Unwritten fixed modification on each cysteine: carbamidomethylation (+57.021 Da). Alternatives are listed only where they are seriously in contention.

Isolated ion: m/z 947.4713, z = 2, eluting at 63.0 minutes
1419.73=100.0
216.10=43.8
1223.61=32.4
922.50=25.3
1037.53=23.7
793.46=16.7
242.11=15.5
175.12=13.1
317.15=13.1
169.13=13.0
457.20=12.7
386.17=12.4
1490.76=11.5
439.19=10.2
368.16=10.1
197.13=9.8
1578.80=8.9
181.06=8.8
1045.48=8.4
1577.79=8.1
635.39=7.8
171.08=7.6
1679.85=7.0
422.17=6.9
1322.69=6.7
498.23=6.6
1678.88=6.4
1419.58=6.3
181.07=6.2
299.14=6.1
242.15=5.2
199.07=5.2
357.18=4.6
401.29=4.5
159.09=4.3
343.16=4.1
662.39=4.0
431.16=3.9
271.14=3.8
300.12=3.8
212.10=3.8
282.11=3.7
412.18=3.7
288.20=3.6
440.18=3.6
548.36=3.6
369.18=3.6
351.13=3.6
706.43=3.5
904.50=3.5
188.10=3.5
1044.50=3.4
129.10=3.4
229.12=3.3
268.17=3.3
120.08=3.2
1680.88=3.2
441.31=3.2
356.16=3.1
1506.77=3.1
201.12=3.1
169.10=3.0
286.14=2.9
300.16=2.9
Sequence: SQTSAPVWDESASFLIR
Match confidence: secure, 99%
Elemental formula: C84H128N22O28 | Monoisotopic mass: 1892.9268 Da | Backbone bonds with an ion: 14 of 16 | Precursor neutral mass: 1892.928 Da
Marked peaks: imm(F) (120.08); imm(W) (159.09); internal AP (169.10); internal PV-CO (169.13); y1+ (175.12); a2+ (188.10); internal PV (197.13); b2-NH3+ (199.07); b2+ (216.10); internal APV (268.17); y2+ (288.20); b3-H2O+ (299.14); b3-NH3+ (300.12); b3+ (317.15); internal TSAP (357.18); b4-H2O+ (386.17); y3+ (401.29); internal WDE (431.16); b5-H2O+ (457.20); internal PVWD (498.23); y4+ (548.36); y5+ (635.39); y6+ (706.43); y7+ (793.46); y8+ (922.50); y9+ (1037.53); y10+ (1223.61); y12+ (1419.73); y13+ (1490.76); y14+ (1577.79); y14+ iso1 (1578.80)

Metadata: The biological source of the sample is Homo sapiens. Sample details: clinical group: histologically normal; time: adult; material: monocytes; extract: basic reversed-phase peptide fractionation; method: basic reversed-phase fractionation, LTQ Orbitrap Elite; fraction: 26. Fragmentation mode: HCD.